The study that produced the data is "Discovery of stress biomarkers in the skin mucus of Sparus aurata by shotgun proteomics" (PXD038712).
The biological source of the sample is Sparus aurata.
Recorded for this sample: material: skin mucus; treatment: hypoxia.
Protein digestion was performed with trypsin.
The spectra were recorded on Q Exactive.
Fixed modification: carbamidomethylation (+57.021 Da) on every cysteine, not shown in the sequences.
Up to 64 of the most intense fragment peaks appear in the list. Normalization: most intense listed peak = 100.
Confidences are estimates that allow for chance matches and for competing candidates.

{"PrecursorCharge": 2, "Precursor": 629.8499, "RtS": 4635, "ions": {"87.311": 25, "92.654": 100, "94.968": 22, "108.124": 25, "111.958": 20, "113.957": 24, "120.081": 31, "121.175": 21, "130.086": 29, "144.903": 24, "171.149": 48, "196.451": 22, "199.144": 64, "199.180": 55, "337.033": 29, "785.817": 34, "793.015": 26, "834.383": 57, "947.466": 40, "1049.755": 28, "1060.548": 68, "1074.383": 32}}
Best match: VVLLGNSWSQR (prob. 90%)
PTMs: none
Molecular formula: C56H91N17O16
Calculated mass: 1257.6830 Da
Backbone bonds with an ion: 3 of 10
Measured neutral mass: 1257.685 Da
Fragment ions: 1060.548 -> y9; 199.144 -> b2; 834.383 -> y7; 171.149 -> a2; 947.466 -> y8